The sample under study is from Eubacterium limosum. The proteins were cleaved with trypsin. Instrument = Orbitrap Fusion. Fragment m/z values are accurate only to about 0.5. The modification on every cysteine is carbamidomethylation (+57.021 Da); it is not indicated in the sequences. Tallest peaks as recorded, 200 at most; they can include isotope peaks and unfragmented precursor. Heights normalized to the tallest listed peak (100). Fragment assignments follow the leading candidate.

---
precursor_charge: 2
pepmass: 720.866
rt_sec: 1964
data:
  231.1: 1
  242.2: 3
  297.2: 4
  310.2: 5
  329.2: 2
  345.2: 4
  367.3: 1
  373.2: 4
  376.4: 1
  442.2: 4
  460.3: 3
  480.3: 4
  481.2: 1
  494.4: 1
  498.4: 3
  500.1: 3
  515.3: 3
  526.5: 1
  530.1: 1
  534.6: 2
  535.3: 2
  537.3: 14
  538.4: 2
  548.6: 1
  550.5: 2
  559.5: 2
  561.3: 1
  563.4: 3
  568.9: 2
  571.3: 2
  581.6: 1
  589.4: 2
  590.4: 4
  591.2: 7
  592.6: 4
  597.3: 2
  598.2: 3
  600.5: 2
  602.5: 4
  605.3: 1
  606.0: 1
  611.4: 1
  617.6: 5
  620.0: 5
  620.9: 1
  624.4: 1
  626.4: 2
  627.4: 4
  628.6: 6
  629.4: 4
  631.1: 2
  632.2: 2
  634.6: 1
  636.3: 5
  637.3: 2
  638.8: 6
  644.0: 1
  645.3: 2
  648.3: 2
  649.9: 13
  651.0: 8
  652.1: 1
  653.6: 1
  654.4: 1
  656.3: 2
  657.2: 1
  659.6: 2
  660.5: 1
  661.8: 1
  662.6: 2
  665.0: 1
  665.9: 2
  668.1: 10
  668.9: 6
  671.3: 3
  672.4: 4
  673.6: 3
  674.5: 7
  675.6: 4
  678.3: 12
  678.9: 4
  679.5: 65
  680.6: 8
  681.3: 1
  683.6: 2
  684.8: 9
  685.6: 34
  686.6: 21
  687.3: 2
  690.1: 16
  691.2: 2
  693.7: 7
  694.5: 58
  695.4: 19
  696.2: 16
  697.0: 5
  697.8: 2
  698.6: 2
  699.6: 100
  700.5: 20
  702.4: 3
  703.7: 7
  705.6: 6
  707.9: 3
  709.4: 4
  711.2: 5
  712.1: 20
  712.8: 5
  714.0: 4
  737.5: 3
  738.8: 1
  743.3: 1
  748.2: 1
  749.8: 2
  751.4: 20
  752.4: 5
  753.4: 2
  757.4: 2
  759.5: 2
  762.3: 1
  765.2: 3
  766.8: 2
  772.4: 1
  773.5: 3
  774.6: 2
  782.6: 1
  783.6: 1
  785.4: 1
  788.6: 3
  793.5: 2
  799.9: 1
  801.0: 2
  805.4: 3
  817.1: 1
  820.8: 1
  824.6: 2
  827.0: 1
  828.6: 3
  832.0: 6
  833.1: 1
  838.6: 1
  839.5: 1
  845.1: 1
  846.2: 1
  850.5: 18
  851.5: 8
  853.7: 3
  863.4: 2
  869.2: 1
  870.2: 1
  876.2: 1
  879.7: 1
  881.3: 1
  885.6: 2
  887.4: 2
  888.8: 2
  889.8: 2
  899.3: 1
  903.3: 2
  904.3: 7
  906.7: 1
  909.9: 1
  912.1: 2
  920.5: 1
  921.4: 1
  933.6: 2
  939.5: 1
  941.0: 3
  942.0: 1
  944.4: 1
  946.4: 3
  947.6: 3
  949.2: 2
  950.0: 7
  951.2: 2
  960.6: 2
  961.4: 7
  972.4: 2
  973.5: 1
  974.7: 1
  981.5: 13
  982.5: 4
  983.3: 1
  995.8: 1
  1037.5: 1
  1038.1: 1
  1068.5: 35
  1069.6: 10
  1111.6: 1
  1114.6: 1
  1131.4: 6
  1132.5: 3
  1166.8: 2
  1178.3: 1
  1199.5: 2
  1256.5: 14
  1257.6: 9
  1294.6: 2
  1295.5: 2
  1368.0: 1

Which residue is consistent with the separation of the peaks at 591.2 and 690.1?
A residue mass of 99.1, that of valine (V), matches the observed gap of 98.9.

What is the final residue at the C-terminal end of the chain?
K (lysine).

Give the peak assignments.
310.2 y2; 480.3 y4; 537.3 y5; 636.3 y6; 751.4 y7; 850.5 y8; 981.5 y9; 1068.5 y10; 1199.5 y11; 1256.5 y12; 685.6 y13 2+; 242.2 b3; 373.2 b4; 460.3 b5; 591.2 b6; 690.1 b7; 805.4 b8; 904.3 b9; 961.4 b10; 442.2 b5-H2O; 345.2 a4; 712.1 precursor-H2O 2+; 481.2 y4 13C; 538.4 y5 13C; 637.3 y6 13C; 691.2 b7 13C; 752.4 y7 13C; 851.5 y8 13C; 982.5 y9 13C; 1069.6 y10 13C; 1257.6 y12 13C

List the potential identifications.
AIGMSMVDVGGIYK (high)